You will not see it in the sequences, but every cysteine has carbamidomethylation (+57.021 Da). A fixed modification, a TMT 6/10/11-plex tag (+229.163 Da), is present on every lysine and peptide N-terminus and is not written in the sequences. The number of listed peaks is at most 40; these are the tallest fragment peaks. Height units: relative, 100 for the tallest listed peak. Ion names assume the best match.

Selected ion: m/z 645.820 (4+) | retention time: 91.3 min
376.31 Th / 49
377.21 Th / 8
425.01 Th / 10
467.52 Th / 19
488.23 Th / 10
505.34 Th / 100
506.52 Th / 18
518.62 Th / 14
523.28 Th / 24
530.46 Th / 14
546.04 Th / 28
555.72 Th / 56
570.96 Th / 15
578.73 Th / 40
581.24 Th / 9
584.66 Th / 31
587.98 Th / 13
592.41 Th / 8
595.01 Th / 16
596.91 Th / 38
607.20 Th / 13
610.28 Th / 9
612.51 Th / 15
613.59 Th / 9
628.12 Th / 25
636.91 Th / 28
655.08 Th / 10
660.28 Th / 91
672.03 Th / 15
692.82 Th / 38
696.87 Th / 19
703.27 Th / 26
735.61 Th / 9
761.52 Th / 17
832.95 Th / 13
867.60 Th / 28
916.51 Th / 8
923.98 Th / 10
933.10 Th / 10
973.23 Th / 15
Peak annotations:
  376.31 y1
  505.34 y2
  570.96 y8(2+)
  696.87 y10(2+)
  761.52 y11(2+)
  488.23 b2
  612.51 y9-H3PO4(2+)
  581.24 b9-H3PO4(2+)
  672.03 b10-H3PO4(2+)
  832.95 b13-H3PO4(2+)
  916.51 b14-H2O(2+)
  933.10 b15-H3PO4(2+)
  377.21 y1 iso1
  506.52 y2 iso1
Plausible peptides:
* EEPPS[+79.9663]PIEAT[+79.9663]PPQSLLEK - likely
* EEPPS[+79.9663]PIEATPPQS[+79.9663]LLEK - unlikely
Protein match: Lysine-specific demethylase PHF2 (PHF2, O75151)
Measured neutral mass: 2579.251 Da

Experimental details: Taxon: Homo sapiens. Proteins were digested with trypsin. The fragmentation method was CID, and the measurements were made on Orbitrap Fusion Lumos. MS2 resolution: low (0.5 m/z tolerance).